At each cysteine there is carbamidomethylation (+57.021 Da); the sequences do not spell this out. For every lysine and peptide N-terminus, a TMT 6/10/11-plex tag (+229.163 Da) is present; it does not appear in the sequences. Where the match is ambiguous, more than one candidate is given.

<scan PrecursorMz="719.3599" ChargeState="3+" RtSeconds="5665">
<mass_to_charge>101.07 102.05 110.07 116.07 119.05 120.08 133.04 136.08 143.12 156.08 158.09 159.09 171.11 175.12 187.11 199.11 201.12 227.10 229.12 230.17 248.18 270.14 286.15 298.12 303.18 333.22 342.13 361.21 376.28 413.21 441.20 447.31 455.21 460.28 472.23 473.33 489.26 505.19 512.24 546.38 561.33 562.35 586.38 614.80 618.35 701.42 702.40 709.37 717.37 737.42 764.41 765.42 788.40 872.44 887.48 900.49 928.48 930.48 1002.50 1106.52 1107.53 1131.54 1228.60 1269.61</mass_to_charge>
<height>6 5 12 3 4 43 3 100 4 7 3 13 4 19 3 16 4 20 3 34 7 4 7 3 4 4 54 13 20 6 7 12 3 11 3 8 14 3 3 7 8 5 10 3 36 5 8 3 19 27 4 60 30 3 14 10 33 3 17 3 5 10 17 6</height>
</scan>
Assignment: MVTGFYPEDVAVEWQR
Confidence: 0.99
Explained intensity: 82%
Bonds covered: 14 of 15
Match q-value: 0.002
Neutral mass: 2155.058 Da
Residues whose order the peaks leave open: V12-E13
Assignments:
* 101.07 = immonium Q
* 102.05 = immonium E
* 120.08 = immonium F
* 136.08 = immonium Y
* 143.12 = internal-VA-CO
* 158.09 = y1-NH3
* 159.09 = immonium W
* 171.11 = internal-VA
* 175.12 = y1
* 199.11 = internal-PE-CO
* 201.12 = internal-VT
* 227.10 = internal-PE
* 229.12 = internal-VE
* 230.17 = whole tag
* 286.15 = y2-NH3
* 303.18 = y2
* 333.22 = a1
* 342.13 = internal-PED
* 361.21 = b1
* 441.20 = internal-PEDV
* 460.28 = b2
* 472.23 = y3-NH3
* 489.26 = y3
* 505.19 = internal-YPED
* 512.24 = internal-PEDVA
* 561.33 = b3
* 614.80 = y10^2+
* 618.35 = b4
* 717.37 = y5
* 737.42 = a5
* 765.42 = b5
* 788.40 = y6
* 887.48 = y7
* 900.49 = a6
* 928.48 = b6
* 1002.50 = y8
* 1131.54 = y9
* 1228.60 = y10
* 1269.61 = b9

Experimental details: The sample is from Bos taurus. Sample conditions: material: serum; time: 12-24 h after calving; mixed groups: retained placenta and physiologic puerperium samples plus pooled internal standard. Proteins were subjected to digestion with trypsin. Acquired on Q Exactive.